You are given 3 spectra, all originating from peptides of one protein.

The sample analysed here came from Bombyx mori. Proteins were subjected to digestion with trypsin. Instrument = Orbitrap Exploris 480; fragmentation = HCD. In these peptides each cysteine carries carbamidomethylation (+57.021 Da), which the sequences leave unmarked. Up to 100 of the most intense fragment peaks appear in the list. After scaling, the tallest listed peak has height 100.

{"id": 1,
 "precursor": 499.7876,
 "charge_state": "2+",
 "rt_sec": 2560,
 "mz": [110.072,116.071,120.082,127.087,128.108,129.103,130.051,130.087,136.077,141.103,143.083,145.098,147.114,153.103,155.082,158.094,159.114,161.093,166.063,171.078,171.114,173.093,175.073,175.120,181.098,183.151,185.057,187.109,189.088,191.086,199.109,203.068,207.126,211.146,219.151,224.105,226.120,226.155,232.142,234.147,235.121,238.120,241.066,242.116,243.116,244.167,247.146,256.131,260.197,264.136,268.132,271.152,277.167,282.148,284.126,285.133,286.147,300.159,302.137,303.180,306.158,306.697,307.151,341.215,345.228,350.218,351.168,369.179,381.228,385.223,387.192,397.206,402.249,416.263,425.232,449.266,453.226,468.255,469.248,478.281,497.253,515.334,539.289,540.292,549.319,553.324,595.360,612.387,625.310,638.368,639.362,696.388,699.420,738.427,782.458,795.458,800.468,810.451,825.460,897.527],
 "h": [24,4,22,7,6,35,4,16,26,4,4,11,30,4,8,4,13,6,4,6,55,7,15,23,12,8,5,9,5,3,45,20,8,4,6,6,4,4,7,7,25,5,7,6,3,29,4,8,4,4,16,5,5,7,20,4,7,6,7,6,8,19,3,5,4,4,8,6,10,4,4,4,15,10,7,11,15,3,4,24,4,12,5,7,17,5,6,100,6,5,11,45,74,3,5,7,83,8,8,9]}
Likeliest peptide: TPTSPIVQR - 99%
Ion assignments:
| m/z | ion |
|---|---|
| 158.094 | y1-NH3 |
| 161.093 | int TS-CO |
| 171.078 | int TS-H2O |
| 171.114 | a2 |
| 175.120 | y1 |
| 181.098 | b2-H2O |
| 183.151 | int PI-CO |
| 189.088 | int TS |
| 199.109 | b2 |
| 211.146 | int PI |
| 282.148 | b3-H2O |
| 300.159 | b3 |
| 303.180 | y2 |
| 306.697 | y5^2 |
| 369.179 | b4-H2O |
| 385.223 | y3-NH3 |
| 387.192 | b4 |
| 402.249 | y3 |
| 449.266 | y8^2 |
| 515.334 | y4 |
| 595.360 | y5-NH3 |
| 612.387 | y5 |
| 699.420 | y6 |
| 782.458 | y7-H2O |
| 800.468 | y7 |
| 897.527 | y8 |
Likely interfering peptide: DSVFAPHPK (2+, m/z 499.26): y1 147.114, b2 203.068, y2 244.167, b3 302.137, y3 381.228, y4 478.281, y5 549.319, y6 696.388, y7 795.458

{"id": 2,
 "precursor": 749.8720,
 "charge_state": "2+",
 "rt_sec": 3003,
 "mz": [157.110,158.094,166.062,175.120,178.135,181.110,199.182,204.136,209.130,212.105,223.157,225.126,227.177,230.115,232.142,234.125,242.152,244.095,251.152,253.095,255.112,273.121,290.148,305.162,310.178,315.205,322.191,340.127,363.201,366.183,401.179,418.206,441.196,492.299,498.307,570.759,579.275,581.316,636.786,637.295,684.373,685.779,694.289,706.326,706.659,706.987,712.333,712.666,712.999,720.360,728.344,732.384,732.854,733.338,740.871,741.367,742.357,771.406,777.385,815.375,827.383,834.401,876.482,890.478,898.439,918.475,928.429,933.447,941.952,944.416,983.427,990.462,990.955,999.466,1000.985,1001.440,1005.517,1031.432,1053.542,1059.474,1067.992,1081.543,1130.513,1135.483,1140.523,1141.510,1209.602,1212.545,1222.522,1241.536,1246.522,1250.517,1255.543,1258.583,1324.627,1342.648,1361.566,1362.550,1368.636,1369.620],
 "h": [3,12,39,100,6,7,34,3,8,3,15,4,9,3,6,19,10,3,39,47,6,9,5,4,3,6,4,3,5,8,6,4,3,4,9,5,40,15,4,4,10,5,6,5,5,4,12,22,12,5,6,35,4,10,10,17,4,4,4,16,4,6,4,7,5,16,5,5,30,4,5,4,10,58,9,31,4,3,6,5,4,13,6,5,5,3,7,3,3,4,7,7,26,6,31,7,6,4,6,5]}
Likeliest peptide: IIDRGESFYQDR - 99%
Ion assignments:
| m/z | ion |
|---|---|
| 157.110 | y1-H2O |
| 158.094 | y1-NH3 |
| 175.120 | y1 |
| 199.182 | a2 |
| 227.177 | b2 |
| 244.095 | int QD |
| 273.121 | y2-NH3 |
| 290.148 | y2 |
| 401.179 | y3-NH3 |
| 418.206 | y3 |
| 498.307 | b4 |
| 570.759 | y9-NH3^2 |
| 579.275 | y9^2 |
| 636.786 | y10^2 |
| 684.373 | b6 |
| 728.344 | y5 |
| 740.871 | precursor-H2O^2 |
| 741.367 | precursor-NH3^2 |
| 771.406 | b7 |
| 815.375 | y6 |
| 890.478 | a8 |
| 918.475 | b8 |
| 944.416 | y7 |
| 983.427 | y8-H2O |
| 1001.440 | y8 |
| 1053.542 | a9 |
| 1081.543 | b9 |
| 1140.523 | y9-NH3 |
| 1209.602 | b10 |
| 1255.543 | y10-NH3 |
| 1324.627 | b11 |
| 1368.636 | y11-NH3 |

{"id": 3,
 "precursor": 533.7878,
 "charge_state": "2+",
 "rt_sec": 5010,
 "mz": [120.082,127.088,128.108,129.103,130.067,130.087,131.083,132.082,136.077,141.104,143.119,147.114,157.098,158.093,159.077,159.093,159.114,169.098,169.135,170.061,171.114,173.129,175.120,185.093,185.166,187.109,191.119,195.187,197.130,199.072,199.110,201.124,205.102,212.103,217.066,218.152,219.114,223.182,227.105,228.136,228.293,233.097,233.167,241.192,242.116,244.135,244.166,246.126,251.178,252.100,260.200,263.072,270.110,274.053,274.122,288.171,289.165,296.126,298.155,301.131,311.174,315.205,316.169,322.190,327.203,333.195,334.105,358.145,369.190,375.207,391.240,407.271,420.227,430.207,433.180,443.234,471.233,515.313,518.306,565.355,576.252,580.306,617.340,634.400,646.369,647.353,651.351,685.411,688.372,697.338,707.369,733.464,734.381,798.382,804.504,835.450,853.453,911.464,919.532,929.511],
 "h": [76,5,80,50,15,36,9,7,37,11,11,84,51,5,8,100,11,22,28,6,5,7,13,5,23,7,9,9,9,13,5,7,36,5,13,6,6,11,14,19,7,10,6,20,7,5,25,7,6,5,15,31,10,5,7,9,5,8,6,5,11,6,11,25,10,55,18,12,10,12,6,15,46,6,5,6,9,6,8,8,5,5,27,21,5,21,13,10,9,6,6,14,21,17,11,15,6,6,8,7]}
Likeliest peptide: M(ox)DAVVQFLK - 99%
Ion assignments:
| m/z | ion |
|---|---|
| 120.082 | imm(F) |
| 129.103 | y1-H2O |
| 130.087 | y1-NH3 |
| 147.114 | y1 |
| 199.072 | b2-CH4SO |
| 260.200 | y2 |
| 263.072 | b2 |
| 270.110 | b3-CH4SO |
| 327.203 | int VVQ |
| 334.105 | b3 |
| 375.207 | int VQF |
| 407.271 | y3 |
| 433.180 | b4 |
| 518.306 | y4-NH3 |
| 634.400 | y5 |
| 733.464 | y6 |
| 804.504 | y7 |
| 919.532 | y8 |

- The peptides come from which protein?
  Probable arginine--tRNA ligase, cytoplasmic (101737924, A0A8R1WK71).

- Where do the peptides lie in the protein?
  TPTSPIVQR (169-177), IIDRGESFYQDR (353-364), MDAVVQFLK (365-373).

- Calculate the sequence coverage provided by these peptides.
  Together they cover 30 out of 683 residues (4%).